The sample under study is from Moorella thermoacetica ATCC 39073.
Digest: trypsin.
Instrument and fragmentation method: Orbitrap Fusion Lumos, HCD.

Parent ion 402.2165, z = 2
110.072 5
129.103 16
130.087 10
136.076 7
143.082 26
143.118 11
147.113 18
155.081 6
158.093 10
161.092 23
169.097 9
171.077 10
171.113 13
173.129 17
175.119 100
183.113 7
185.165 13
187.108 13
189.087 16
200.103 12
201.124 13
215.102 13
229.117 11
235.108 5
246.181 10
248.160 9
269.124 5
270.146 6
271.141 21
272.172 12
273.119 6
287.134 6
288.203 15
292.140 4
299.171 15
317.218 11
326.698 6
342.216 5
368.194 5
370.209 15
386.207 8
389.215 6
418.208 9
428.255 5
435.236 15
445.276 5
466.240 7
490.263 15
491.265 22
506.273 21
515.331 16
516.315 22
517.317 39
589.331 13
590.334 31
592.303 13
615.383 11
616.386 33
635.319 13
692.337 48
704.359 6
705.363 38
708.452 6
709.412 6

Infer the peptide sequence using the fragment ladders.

Precursor m/z 402.2165 at 2+ works out to 802.418 Da neutral mass.

For the y series, read from the C-terminus and start from water plus a proton (19.018):
y1 175.119: +156.101 = R
y3 389.215: +214.096 = possibly D + V (order not shown)
y4 490.263: +101.048 = T
y5 589.331: +99.068 = V
y6 704.359: +115.028 = D
End of the y ladder to MH+: 99.07 = V

So far the sequence reads VDVT<gap 214.096>R, with masses in place of the unread parts.

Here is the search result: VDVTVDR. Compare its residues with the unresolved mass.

VD weighs 214.095, for the gap of 214.096.
Whole peptide: calculated 802.418 Da, measured 802.418.

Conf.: secure
What each peak is: {"158.093": "y1-NH3", "175.119": "y1", "187.108": "a2", "215.102": "b2", "273.119": "y2-NH3", "389.215": "y3", "490.263": "y4", "589.331": "y5", "704.359": "y6"}
Looks chimeric with: LGEAPYR/2 at m/z 403.21, with b2 171.113, y3 435.236, y4 506.273, y5 635.319, y6 692.337